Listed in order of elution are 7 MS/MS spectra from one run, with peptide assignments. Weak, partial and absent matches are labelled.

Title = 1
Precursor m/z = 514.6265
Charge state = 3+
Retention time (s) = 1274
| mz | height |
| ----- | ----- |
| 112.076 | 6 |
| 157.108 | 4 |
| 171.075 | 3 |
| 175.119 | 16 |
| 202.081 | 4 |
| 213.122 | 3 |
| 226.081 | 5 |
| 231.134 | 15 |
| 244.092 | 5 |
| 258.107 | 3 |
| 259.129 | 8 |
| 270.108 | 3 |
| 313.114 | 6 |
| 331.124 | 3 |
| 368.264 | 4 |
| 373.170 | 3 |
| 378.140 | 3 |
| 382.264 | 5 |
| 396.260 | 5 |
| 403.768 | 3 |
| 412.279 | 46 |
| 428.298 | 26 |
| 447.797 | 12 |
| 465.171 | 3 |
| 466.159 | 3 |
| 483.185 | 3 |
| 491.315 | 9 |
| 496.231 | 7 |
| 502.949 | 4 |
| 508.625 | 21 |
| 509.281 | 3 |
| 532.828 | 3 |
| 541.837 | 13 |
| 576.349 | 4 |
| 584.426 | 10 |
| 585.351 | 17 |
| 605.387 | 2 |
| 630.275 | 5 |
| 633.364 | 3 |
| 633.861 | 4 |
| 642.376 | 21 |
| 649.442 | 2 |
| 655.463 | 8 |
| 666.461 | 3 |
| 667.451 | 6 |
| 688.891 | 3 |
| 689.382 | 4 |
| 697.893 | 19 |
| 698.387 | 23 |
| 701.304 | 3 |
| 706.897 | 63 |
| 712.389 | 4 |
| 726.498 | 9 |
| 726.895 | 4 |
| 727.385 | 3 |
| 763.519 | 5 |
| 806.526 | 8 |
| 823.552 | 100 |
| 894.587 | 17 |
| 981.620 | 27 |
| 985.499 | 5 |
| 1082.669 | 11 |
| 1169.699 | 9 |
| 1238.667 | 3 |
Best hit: [Dimethyl]-TENSTSAPAAK[Dimethyl]PK[Dimethyl]R - strong, 90%
Mods: dimethylation on the N-terminus, dimethylation on K11 and dimethylation on K13; Chemical formula: C66H116N20O22; Calculated mass: 1540.8573 Da; Bond coverage: 12 of 13; Neutral mass: 1540.858 Da
Explained peaks:
ion	m/z
y1	175.119
y3	428.298
y4	584.426
y5	655.463
y6	726.498
y7	823.552
y7^2	412.279
y8	894.587
y8^2	447.797
y9	981.620
y9^2	491.315
y10	1082.669
y10^2	541.837
y11	1169.699
y11^2	585.351
y12^2	642.376
y13^2	706.897
b2	259.129
b3	373.170
y1-H2O	157.108
y7-NH3	806.526
y7-NH3^2	403.768
y10-H2O^2	532.828
y11-H2O^2	576.349
y12-H2O^2	633.364
y12-NH3^2	633.861
y13-H2O^2	697.893
y13-NH3^2	698.387
b6-H2O	630.275
b7-H2O	701.304
a2	231.134
p-H2O^3	508.625
internal NS	202.081
internal EN-H2O	226.081
internal EN	244.092
internal ENS-H2O	313.114
internal ENS	331.124
internal PAAK[Dimethyl]	396.260
internal PAAK[Dimethyl]PK[Dimethyl]	649.442

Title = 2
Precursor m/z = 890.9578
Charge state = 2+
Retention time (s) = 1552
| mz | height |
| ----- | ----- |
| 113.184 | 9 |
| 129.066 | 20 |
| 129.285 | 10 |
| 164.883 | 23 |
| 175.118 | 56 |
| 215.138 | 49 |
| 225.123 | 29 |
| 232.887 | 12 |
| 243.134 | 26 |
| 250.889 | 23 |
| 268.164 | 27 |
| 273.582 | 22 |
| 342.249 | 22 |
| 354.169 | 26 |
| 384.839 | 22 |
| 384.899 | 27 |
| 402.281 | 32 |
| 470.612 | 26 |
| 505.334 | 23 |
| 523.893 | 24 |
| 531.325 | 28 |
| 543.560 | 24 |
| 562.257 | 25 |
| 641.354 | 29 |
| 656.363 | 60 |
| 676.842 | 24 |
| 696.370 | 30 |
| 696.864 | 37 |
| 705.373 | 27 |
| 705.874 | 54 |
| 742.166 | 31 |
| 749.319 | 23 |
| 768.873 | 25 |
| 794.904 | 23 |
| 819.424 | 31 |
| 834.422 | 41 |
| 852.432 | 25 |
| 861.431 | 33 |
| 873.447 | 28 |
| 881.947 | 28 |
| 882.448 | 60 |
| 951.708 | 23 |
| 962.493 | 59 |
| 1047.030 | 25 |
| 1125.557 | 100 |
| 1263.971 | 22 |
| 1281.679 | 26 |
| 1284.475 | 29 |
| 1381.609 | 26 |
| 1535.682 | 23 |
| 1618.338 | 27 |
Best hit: ELEQK[Dimethyl]YQSSEEK[Dimethyl]AR - strong, 90%
Mods: dimethylation on K5 and dimethylation on K12; Chemical formula: C76H125N21O28; Calculated mass: 1779.9003 Da; Bond coverage: 9 of 13; Protein's organism: Mus musculus; Neutral mass: 1779.901 Da
Explained peaks:
ion	m/z
y1	175.118
y3	402.281
y4	531.325
y7	834.422
y8	962.493
y9	1125.557
y10	1281.679
y11^2	705.373
b2	243.134
b5	656.363
b6	819.424
y11-H2O^2	696.370
y11-NH3^2	696.864
b2-H2O	225.123
b3-H2O	354.169
b13-H2O^2	794.904
a2	215.138
p-H2O^2	881.947
p-NH3^2	882.448

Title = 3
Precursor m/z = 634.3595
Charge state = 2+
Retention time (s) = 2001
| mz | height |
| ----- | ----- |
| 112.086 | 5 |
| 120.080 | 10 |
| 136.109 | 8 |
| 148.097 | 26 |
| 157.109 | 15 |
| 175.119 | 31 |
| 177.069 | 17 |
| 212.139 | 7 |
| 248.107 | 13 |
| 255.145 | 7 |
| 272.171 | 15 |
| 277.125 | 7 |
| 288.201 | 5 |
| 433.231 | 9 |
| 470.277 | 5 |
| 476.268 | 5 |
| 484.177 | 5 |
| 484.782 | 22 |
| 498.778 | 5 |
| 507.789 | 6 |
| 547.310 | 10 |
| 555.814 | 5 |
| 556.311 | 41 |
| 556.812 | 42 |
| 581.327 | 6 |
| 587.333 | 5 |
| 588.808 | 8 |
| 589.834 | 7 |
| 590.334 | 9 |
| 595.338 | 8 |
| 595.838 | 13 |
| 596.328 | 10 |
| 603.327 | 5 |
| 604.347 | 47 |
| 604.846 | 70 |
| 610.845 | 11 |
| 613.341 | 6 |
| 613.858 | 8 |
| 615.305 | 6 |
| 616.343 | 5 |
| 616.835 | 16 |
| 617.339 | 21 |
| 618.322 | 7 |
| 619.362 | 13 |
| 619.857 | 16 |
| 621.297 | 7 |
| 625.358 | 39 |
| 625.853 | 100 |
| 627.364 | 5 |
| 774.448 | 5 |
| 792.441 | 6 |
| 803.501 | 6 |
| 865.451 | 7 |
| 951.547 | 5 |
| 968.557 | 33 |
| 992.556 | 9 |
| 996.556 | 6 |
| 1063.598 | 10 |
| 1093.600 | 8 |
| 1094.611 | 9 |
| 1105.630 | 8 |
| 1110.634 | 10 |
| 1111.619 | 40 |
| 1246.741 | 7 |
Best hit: not identified
Neutral mass: 1266.704 Da

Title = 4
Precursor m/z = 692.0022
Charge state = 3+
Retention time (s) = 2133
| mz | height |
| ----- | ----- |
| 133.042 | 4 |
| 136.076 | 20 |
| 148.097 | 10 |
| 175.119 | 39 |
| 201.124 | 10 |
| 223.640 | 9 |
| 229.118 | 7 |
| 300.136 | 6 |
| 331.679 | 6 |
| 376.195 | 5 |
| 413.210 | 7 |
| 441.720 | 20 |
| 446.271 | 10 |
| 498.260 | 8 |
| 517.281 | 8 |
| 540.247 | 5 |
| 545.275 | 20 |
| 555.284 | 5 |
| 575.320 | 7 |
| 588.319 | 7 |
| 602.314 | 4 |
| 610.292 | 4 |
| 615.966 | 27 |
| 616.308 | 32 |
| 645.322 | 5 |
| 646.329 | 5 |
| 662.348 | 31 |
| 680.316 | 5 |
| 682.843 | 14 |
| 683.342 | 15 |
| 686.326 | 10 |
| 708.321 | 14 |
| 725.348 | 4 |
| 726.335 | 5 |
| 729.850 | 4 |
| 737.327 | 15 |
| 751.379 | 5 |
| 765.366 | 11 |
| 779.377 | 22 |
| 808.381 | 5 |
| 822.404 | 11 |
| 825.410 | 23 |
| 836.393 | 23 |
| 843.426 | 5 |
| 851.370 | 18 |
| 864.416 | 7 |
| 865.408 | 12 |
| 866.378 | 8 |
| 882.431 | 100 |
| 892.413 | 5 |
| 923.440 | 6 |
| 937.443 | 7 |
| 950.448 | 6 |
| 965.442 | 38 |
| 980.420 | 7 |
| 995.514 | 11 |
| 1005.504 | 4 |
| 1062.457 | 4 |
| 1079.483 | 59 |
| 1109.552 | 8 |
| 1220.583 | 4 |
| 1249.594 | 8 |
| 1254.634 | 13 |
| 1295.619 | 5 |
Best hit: VEC[Carbamidomethyl]K[Dimethyl]AYGENIGYSEK[Dimethyl]DR - strong, 90%
Mods: carbamidomethylation on C3, dimethylation on K4 and dimethylation on K15; Chemical formula: C89H140N24O31S; Calculated mass: 2072.9837 Da; Bond coverage: 14 of 16; Protein's organism: Mus musculus; Neutral mass: 2072.985 Da
Explained peaks:
ion	m/z
y1	175.119
y3	446.271
y3^2	223.640
y4	575.320
y5	662.348
y5^2	331.679
y6	825.410
y6^2	413.210
y7	882.431
y7^2	441.720
y8	995.514
y8^2	498.260
y9	1109.552
y9^2	555.284
y11	1295.619
y12^2	729.850
y13^2	765.366
y14^2	843.426
y15^2	923.440
y15^3	615.966
b2	229.118
b4	545.275
b5	616.308
b6	779.377
b7	836.393
b8	965.442
b9	1079.483
b9^2	540.247
b11	1249.594
b16^2	950.448
y5-NH3	645.322
y6-NH3	808.381
y7-H2O	864.416
y7-NH3	865.408
y10-H2O	1220.583
b9-NH3	1062.457
a2	201.124
a4	517.281
a5	588.319
a6	751.379
a8	937.443
p-NH3^3	686.326
immonium C(cam)	133.042
immonium Y	136.076

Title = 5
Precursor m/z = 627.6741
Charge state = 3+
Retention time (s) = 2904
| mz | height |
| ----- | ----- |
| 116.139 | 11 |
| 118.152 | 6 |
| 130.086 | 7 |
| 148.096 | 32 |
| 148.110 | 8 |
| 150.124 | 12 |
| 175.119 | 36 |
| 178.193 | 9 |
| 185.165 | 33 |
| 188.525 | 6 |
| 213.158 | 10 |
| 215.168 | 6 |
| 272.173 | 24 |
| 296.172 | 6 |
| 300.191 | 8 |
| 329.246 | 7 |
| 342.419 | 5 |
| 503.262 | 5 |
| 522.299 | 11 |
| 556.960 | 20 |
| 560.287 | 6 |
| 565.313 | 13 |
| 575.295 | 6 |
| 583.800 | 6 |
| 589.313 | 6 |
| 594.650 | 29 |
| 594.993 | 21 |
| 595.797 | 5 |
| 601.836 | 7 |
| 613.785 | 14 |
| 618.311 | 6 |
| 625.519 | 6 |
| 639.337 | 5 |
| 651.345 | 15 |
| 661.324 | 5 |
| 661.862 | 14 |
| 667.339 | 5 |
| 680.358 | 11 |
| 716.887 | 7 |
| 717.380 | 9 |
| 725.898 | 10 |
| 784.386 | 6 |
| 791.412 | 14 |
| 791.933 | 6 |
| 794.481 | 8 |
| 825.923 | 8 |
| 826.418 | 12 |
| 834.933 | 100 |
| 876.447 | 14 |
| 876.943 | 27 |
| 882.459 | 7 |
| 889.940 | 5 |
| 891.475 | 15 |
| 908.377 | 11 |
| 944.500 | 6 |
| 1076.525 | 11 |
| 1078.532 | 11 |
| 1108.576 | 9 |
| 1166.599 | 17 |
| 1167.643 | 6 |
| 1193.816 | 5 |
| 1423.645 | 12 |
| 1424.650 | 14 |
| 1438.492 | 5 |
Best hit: VISMQK[Dimethyl]GGNMK[Dimethyl]EVFTR - strong, 90%
Mods: dimethylation on K6 and dimethylation on K11; Chemical formula: C82H141N23O23S2; Calculated mass: 1880.0012 Da; Bond coverage: 9 of 15; Protein's organism: Mus musculus; Neutral mass: 1880.000 Da
Explained peaks:
ion	m/z
y1	175.119
y4	522.299
y5	651.345
y10	1166.599
y10^2	583.800
y11^2	661.862
y12^2	725.898
y13^2	791.412
y14^2	834.933
y15^2	891.475
y15^3	594.650
b2	213.158
b3	300.191
b12^2	680.358
y10-NH3^2	575.295
y12-H2O^2	716.887
y12-NH3^2	717.380
y14-H2O^2	825.923
y14-NH3^2	826.418
y15-H2O^2	882.459
a2	185.165
internal SMQK[Dimethyl]	503.262

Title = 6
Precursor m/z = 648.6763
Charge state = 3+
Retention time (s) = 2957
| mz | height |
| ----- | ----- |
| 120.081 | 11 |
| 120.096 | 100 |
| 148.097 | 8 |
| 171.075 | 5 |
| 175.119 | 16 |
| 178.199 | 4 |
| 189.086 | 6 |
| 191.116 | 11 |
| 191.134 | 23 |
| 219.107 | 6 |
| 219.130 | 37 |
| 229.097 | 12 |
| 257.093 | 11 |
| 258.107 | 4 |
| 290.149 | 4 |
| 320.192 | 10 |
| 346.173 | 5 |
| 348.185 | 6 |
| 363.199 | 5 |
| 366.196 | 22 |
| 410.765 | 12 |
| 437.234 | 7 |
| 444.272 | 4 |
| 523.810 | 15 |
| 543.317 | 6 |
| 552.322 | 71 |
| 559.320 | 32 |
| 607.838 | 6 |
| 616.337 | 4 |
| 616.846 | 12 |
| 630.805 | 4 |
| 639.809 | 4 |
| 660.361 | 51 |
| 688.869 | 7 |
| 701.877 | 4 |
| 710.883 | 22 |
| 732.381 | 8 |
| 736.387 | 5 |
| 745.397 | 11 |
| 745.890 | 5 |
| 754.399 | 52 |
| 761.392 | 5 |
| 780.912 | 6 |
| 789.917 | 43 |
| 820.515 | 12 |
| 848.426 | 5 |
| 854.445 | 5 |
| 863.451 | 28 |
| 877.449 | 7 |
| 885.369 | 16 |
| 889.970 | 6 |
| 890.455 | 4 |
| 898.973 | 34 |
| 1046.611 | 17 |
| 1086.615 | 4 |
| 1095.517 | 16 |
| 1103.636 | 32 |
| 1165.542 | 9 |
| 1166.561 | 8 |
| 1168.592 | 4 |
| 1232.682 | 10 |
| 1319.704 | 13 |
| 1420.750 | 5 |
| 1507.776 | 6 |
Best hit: [Dimethyl:2H(4)]-DAFASTSEGPEK[Dimethyl:2H(4)]TPVSTR - strong, 90%
Mods: a deuterated dimethyl label on the N-terminus and a deuterated dimethyl label on K12; Chemical formula: C83H126[2H]8N22O31; Calculated mass: 1943.0087 Da; Bond coverage: 13 of 17; Protein's organism: Mus musculus; Neutral mass: 1943.007 Da
Explained peaks:
ion	m/z
y1	175.119
y3	363.199
y5	559.320
y7	820.515
y7^2	410.765
y9	1046.611
y9^2	523.810
y10	1103.636
y10^2	552.322
y11	1232.682
y11^2	616.846
y12	1319.704
y13	1420.750
y13^2	710.883
y14^2	754.399
y15^2	789.917
y16^2	863.451
y17^2	898.973
b2	219.130
b3	366.196
b4	437.234
y3-NH3	346.173
y10-NH3	1086.615
y10-H2O^2	543.317
y11-H2O^2	607.838
y13-H2O^2	701.877
y14-H2O^2	745.397
y14-NH3^2	745.890
y15-H2O^2	780.912
y16-H2O^2	854.445
y17-H2O^2	889.970
y17-NH3^2	890.455
b3-H2O	348.185
a1	120.096
a2	191.134
internal ST-H2O	171.075
internal ST	189.086
internal AFA	290.149
internal GPEK[Dimethyl:2H(4)]	444.272
immonium F	120.081

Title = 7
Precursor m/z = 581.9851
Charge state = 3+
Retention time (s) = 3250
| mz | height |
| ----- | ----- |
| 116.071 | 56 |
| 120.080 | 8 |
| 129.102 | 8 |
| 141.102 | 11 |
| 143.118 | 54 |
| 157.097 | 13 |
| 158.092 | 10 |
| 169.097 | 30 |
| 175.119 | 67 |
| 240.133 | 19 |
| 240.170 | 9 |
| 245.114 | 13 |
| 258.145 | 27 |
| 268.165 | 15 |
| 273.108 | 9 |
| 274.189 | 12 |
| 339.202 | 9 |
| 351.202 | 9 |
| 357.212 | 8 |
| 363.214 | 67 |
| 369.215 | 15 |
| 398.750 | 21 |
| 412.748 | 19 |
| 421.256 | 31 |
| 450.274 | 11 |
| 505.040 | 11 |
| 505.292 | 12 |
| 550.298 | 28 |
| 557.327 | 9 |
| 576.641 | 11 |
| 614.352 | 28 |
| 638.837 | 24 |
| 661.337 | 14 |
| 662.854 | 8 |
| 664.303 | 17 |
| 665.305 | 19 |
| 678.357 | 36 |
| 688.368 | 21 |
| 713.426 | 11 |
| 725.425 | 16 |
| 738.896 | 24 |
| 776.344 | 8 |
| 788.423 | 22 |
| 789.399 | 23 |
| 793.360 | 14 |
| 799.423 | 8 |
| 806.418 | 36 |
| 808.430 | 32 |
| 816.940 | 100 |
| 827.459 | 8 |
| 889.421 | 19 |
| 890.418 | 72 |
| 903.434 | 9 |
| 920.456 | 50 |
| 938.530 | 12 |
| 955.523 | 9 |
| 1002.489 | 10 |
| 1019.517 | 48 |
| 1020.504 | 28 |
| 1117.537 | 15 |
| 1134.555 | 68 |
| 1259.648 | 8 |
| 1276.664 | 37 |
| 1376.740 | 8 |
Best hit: PGVTVK[Dimethyl]DVNQQEFVR - moderate, 80%
Neutral mass: 1742.933 Da
Explained peaks:
ion	m/z
y1	175.119
y2	274.189
y3	421.256
y4	550.298
y5	678.357
y6	806.418
y7	920.456
y9	1134.555
b7	725.425
b7^2	363.214
b8^2	412.748
b9	938.530
y1-NH3	158.092
y5-NH3	661.337
y7-NH3	903.434
y9-NH3	1117.537
internal GVT-H2O	240.133
internal GVT	258.145
internal GVTV	357.212
immonium F	120.080

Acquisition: This one is from Mus musculus. Experimental condition: strain: C57BL/6; material: primary cortical neurons (embryonic, 7 days in vitro); medium: neurobasal medium with B27; extract: N-terminal peptide enrichment (TAILS); fraction: fraction 1. Proteolysis was carried out with trypsin. Instrument = LTQ Orbitrap; fragmentation = HCD.